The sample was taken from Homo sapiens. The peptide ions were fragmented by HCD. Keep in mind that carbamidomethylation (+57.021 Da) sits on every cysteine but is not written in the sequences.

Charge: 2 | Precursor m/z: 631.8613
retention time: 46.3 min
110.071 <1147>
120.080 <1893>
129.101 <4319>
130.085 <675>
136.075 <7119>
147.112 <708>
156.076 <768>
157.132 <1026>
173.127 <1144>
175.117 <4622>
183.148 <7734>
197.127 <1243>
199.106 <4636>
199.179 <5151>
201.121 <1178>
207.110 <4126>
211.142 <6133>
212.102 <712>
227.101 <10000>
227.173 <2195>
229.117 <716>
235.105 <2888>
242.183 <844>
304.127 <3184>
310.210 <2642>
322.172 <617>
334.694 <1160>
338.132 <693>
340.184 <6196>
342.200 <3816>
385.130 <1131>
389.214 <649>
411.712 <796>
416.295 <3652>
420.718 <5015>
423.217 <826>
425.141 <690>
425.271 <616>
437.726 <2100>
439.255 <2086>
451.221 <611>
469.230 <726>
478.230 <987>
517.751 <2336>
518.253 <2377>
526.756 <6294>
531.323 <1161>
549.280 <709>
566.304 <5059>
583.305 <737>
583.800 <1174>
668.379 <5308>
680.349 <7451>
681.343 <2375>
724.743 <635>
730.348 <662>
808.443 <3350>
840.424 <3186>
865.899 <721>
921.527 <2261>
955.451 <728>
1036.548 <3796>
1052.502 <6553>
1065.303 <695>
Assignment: LLDLKNPFFR
Conf.: secure, 99%
PTMs: none
Molecular formula: C61H95N15O14
Error: -8.1 ppm
Fragment ions:
680.349,y5
199.179,a2
566.304,y4
175.117,y1
342.200,b3
1036.548,y8
808.443,y6
921.527,y7
227.173,b2
120.080,imm(F)
549.280,y4-NH3